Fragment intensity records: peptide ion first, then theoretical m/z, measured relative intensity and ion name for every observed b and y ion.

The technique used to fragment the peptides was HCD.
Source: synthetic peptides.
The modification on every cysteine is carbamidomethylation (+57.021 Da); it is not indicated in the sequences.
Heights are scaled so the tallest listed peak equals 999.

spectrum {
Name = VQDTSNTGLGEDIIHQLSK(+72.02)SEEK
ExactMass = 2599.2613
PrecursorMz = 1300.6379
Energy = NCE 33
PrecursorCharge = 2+
m/z | intensità | assegnazione
228.134 | 438 | b2+
276.155 | 208 | y2+
343.161 | 439 | b3+
492.230 | 598 | y4+
692.346 | 227 | y5+
779.378 | 700 | y6+
892.462 | 430 | y7+
1020.521 | 621 | y8+
1157.580 | 999 | y9+
1270.664 | 348 | y10+
1684.839 | 554 | y14+
1854.944 | 212 | y16+
}

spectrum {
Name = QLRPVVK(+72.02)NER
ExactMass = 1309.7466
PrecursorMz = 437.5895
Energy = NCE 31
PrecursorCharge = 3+
m/z | intensità | assegnazione
175.119 | 999 | y1+
242.150 | 46 | b2+
297.690 | 9 | b5++
304.162 | 77 | y2+
309.664 | 147 | y4++
347.224 | 19 | b6++
359.198 | 56 | y5++
418.204 | 382 | y3+
495.304 | 3 | b4+
535.309 | 112 | y8++
591.851 | 92 | y9++
594.372 | 76 | b5+
618.321 | 444 | y4+
693.441 | 138 | b6+
717.389 | 200 | y5+
816.457 | 3 | y6+
893.557 | 12 | b7+
913.510 | 72 | y7+
}

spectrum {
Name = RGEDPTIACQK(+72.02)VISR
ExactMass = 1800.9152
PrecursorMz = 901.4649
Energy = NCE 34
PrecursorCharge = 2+
m/z | intensità | assegnazione
175.119 | 109 | y1+
262.151 | 12 | y2+
343.172 | 64 | b3+
375.235 | 19 | y3+
458.199 | 999 | b4+
769.384 | 23 | b7+
840.421 | 28 | b8+
}

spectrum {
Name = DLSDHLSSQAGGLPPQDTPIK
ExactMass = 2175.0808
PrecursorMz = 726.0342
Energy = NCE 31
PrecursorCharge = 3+
m/z | intensità | assegnazione
147.113 | 464 | y1+
229.118 | 171 | b2+
260.197 | 25 | y2+
357.250 | 44 | y3+
399.721 | 18 | y7++
428.196 | 7 | b8++
448.248 | 859 | y8++
458.297 | 122 | y4+
504.790 | 58 | y9++
527.744 | 52 | b10++
568.236 | 167 | b5+
573.324 | 31 | y5+
584.765 | 86 | b12++
681.320 | 124 | b6+
768.352 | 60 | b7+
798.436 | 215 | y7+
855.384 | 86 | b8+
873.463 | 10 | y17++
895.488 | 999 | y8+
910.427 | 124 | b18++
974.492 | 16 | y19++
983.443 | 121 | b9+
1008.572 | 26 | y9+
1054.480 | 63 | b10+
1065.594 | 96 | y10+
1111.501 | 16 | b11+
1122.615 | 54 | y11+
1168.523 | 429 | b12+
1193.652 | 22 | y12+
1281.607 | 78 | b13+
}

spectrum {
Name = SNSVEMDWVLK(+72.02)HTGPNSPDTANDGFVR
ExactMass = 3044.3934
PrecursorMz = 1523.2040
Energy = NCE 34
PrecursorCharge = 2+
m/z | intensità | assegnazione
175.119 | 291 | y1+
478.277 | 999 | y4+
879.432 | 602 | y8+
1389.639 | 220 | y13+
1446.661 | 446 | y14+
1547.708 | 360 | y15+
1684.767 | 257 | y16+
}

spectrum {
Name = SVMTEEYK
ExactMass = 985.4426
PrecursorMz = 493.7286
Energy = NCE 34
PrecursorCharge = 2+
m/z | intensità | assegnazione
147.113 | 168 | y1+
187.108 | 412 | b2+
310.176 | 523 | y2+
439.219 | 123 | y3+
568.261 | 175 | y4+
669.309 | 495 | y5+
800.349 | 999 | y6+
}

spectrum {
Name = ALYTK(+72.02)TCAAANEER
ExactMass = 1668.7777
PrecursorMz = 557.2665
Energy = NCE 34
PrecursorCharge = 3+
m/z | intensità | assegnazione
175.119 | 432 | y1+
185.128 | 999 | b2+
304.162 | 11 | y2+
547.247 | 65 | y4+
689.321 | 933 | y6+
}

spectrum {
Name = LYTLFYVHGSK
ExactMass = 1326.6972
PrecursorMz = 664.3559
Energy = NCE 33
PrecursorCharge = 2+
m/z | intensità | assegnazione
147.113 | 999 | y1+
277.155 | 247 | b2+
291.166 | 155 | y3+
428.225 | 207 | y4+
527.294 | 111 | y5+
690.357 | 284 | y6+
837.425 | 380 | y7+
1051.557 | 341 | y9+
}

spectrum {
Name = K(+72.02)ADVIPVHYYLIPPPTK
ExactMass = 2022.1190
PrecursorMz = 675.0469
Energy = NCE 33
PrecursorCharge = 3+
m/z | intensità | assegnazione
147.113 | 120 | y1+
248.160 | 26 | y2+
272.160 | 155 | b2+
345.213 | 115 | y3+
387.187 | 316 | b3+
442.266 | 399 | y4+
466.764 | 89 | b8++
486.256 | 68 | b4+
539.319 | 999 | y5+
548.295 | 53 | b9++
599.340 | 60 | b5+
614.840 | 151 | y10++
652.403 | 33 | y6+
686.369 | 35 | b11++
712.900 | 170 | y12++
795.461 | 39 | b7+
876.490 | 49 | y15++
928.550 | 70 | y8+
1091.614 | 93 | y9+
1228.672 | 35 | y10+
1371.731 | 40 | b11+
1424.794 | 86 | y12+
}

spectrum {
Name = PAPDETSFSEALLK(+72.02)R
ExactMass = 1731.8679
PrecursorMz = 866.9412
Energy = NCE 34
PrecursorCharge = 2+
m/z | intensità | assegnazione
169.097 | 690 | b2+
175.119 | 999 | y1+
375.235 | 289 | y2+
488.319 | 284 | y3+
601.403 | 170 | y4+
672.440 | 242 | y5+
782.896 | 107 | y13++
801.483 | 244 | y6+
888.515 | 751 | y7+
1035.583 | 461 | y8+
1122.615 | 644 | y9+
1223.663 | 431 | y10+
1352.706 | 117 | y11+
1564.785 | 138 | y13+
}

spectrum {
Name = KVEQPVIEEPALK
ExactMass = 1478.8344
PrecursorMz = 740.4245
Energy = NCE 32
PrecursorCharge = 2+
m/z | intensità | assegnazione
147.113 | 999 | y1+
228.171 | 45 | b2+
260.197 | 163 | y2+
357.213 | 97 | b3+
397.742 | 50 | b7++
428.287 | 777 | y4+
485.272 | 123 | b4+
498.292 | 116 | y9++
557.329 | 186 | y5+
610.830 | 13 | b11++
667.372 | 45 | b12++
676.377 | 90 | y12++
681.393 | 187 | b6+
686.372 | 56 | y6+
794.477 | 64 | b7+
799.456 | 196 | y7+
898.524 | 129 | y8+
923.520 | 10 | b8+
995.577 | 634 | y9+
1052.562 | 205 | b9+
1123.636 | 42 | y10+
1149.615 | 27 | b10+
1220.652 | 218 | b11+
1333.736 | 55 | b12+
1351.747 | 87 | y12+
}

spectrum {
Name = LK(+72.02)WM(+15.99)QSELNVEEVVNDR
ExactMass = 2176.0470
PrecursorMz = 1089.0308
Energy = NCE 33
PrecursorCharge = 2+
m/z | intensità | assegnazione
175.119 | 910 | y1+
290.146 | 178 | y2+
314.207 | 958 | b2+
404.189 | 467 | y3+
500.287 | 364 | b3+
503.257 | 430 | y4+
602.326 | 465 | y5+
647.322 | 268 | b4+
731.368 | 401 | y6+
775.381 | 169 | b5+
860.411 | 718 | y7+
862.413 | 190 | b6+
959.479 | 437 | y8+
1073.522 | 775 | y9+
1186.606 | 703 | y10+
1315.649 | 439 | y11+
1402.681 | 999 | y12+
1530.740 | 398 | y13+
}

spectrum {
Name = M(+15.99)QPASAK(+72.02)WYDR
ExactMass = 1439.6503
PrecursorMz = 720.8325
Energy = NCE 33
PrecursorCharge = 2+
m/z | intensità | assegnazione
175.119 | 236 | y1+
276.101 | 201 | b2+
290.146 | 29 | y2+
373.154 | 24 | b3+
444.191 | 9 | b4+
453.209 | 64 | y3+
583.285 | 103 | y9++
639.289 | 110 | y4+
839.405 | 82 | y5+
910.442 | 90 | y6+
997.474 | 216 | y7+
1068.511 | 124 | y8+
1165.564 | 999 | y9+
1293.622 | 14 | y10+
}